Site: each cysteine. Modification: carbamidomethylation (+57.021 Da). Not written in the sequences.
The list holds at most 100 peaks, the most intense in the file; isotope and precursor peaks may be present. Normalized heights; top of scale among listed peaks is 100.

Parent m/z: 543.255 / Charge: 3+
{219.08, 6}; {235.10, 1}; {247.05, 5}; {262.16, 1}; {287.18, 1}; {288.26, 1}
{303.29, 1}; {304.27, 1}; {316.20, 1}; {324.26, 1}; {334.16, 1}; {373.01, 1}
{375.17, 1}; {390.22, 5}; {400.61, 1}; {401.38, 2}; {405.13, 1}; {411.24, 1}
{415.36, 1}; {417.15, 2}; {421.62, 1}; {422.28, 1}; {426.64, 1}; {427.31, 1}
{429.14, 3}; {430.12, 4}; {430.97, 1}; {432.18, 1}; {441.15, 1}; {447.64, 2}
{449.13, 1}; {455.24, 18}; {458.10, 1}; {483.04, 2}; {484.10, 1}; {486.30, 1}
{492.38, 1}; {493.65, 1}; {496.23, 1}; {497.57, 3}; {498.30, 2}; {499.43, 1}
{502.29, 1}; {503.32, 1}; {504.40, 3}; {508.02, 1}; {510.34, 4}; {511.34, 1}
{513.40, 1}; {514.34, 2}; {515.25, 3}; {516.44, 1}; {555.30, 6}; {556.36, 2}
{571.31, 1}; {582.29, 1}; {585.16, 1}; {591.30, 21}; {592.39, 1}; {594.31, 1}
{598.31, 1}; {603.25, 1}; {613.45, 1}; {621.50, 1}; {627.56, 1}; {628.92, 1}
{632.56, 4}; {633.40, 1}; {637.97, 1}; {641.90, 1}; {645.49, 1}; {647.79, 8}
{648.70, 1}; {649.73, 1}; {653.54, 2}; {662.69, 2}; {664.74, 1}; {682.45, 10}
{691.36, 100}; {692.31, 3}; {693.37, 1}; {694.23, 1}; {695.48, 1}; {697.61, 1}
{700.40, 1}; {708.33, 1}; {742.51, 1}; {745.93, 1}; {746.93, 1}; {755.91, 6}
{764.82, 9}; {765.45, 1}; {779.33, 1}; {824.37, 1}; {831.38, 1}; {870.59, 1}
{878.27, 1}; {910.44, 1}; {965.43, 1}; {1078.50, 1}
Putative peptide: VFSLSEADSHGGHWV (very strong)
Mods: none
Protein: C-type lectin domain containing 16A (Clec16a, A0A0G2KA14)
Residues: 925-939
Measured neutral mass: 1626.743 Da
Interpreted peaks: 498.30 [y4], 555.30 [y5], 390.22 [y7^2+], 591.30 [y11^2+], 647.79 [y12^2+], 691.36 [y13^2+], 764.82 [y14^2+], 510.34 [y14^3+], 247.05 [b2], 682.45 [y13-18^2+], 455.24 [y13-18^3+], 429.14 [b4-18], 219.08 [a2], 499.43 [y4 M+1], 556.36 [y5 M+1]

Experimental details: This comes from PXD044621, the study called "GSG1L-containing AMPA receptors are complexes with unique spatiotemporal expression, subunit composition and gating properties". The analysed material came from Rattus norvegicus. Experimental condition: material: brain membranes; extract: affinity purified protein complexes, in-gel tryptic digest. Digest: trypsin. The instrument in this experiment was LTQ Orbitrap Elite. Expect fragment mass errors of up to 0.5 m/z.